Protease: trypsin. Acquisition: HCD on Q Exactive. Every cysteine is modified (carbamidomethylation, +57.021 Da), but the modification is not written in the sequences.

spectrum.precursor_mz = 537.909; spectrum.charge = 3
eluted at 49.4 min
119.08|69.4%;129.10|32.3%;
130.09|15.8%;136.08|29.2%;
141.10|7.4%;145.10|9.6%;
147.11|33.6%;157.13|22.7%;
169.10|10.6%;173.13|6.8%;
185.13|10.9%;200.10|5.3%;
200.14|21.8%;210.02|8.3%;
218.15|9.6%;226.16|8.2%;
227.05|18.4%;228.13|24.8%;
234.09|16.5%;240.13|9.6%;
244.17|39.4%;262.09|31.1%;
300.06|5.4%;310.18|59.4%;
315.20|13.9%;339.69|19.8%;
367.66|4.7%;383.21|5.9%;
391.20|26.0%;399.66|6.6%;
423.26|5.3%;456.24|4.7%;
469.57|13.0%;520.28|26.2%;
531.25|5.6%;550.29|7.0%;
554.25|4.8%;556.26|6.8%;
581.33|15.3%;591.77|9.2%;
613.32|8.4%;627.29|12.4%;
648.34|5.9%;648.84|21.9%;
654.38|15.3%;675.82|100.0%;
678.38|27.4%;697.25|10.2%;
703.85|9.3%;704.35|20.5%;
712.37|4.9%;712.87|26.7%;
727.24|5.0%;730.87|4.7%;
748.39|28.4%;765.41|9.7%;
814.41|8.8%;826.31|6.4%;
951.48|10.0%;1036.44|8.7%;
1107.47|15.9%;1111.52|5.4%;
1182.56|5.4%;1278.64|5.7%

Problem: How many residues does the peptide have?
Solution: It contains 14 residues.

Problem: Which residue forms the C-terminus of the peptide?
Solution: K = lysine.

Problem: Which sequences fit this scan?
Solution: TCPAACHCPLEAPK
Confidence: near certain

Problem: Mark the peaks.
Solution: 129.10 -> y1-18; 130.09 -> y1-17; 147.11 -> y1; 226.16 -> y2-18; 234.09 -> a2; 240.13 -> PAA internal; 244.17 -> y2; 262.09 -> b2; 315.20 -> y3; 399.66 -> b7^2; 556.26 -> y9^2; 591.77 -> y10^2; 627.29 -> y11^2; 654.38 -> y6; 675.82 -> y12^2; 697.25 -> PAACHC internal; 814.41 -> y7; 951.48 -> y8; 1111.52 -> y9

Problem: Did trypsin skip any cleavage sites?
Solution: Missed sites: 0.

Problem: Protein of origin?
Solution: CCN family member 1 (Ccn1, P18406), residues 25 to 38.

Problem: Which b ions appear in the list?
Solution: b2 and b7.